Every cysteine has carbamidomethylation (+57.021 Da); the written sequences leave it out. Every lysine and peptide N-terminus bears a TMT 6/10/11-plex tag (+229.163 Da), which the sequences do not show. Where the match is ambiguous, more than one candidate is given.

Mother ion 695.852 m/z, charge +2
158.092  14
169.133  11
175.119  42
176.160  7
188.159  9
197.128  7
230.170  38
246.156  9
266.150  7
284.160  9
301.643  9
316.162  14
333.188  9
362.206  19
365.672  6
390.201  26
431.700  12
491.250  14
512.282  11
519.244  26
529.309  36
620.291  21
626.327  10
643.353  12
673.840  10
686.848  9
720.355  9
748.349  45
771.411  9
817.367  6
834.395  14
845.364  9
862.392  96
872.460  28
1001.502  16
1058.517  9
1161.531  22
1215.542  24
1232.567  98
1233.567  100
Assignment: CETQNPVSAR, probability 99%
Mods: only the fixed ones
Elemental formula: C53[13C]4H96N17[15N]O20S
From protein: Cell adhesion molecule CEACAM5 (CEACAM5, P06731)
Residues: 215-224
Measured neutral mass: 1389.689 Da
Fragment ions: {"158.092": "y1-NH3", "169.133": "internal PV-CO", "175.119": "y1", "197.128": "internal PV", "230.170": "intact tag", "246.156": "y2", "266.150": "internal PVS-H2O", "284.160": "internal PVS", "316.162": "y3-NH3", "333.188": "y3", "362.206": "a1", "390.201": "b1", "491.250": "a2", "512.282": "y5-NH3", "519.244": "b2", "529.309": "y5", "620.291": "b3", "626.327": "y6-NH3", "643.353": "y6", "686.848": "parent-H2O++", "720.355": "a4", "748.349": "b4", "771.411": "y7", "834.395": "a5", "845.364": "b5-NH3", "862.392": "b5", "872.460": "y8", "1001.502": "y9", "1058.517": "b7"}

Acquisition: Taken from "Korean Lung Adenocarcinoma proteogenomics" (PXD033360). The sample material stems from Homo sapiens. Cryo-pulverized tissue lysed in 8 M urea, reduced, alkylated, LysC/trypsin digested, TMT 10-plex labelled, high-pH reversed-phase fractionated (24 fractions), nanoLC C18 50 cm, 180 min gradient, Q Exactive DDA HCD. Conditions of this sample: material: lung tissue; clinical group: never-smoker lung adenocarcinoma without EGFR or ALK alteration; extract: tryptic peptides, high-pH reversed-phase fraction, global proteome; fraction: 14. Proteins were cut into peptides with trypsin. Spectra from Q Exactive, fragmentation method HCD.